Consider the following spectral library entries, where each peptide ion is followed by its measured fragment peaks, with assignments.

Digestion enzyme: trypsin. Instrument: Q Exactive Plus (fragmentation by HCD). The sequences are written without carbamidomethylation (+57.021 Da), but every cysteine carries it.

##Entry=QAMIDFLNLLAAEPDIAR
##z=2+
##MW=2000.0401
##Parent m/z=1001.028
m/z (Th)  Height  ion
571.320  1.000  y5+
359.239  0.783  y3+
842.436  0.615  y8+
331.142  0.548  b3+
955.515  0.521  y9+
1182.646  0.482  y11+
771.397  0.462  y7+
200.103  0.457  b2+
175.119  0.282  y1+
1068.606  0.266  y10+
1557.807  0.247  y14+
542.232  0.200  b5-NH3+
245.129  0.187
182.092  0.174  b2-H2O+
172.107  0.173  a2+
530.772  0.162
688.132  0.159
464.003  0.150
360.158  0.148  int. MID
217.136  0.138
476.995  0.132
313.134  0.129  b3-H2O+
155.081  0.128
220.163  0.111
169.098  0.099
192.315  0.092
194.537  0.091
146.455  0.079
156.473  0.077
Confidence: 0.99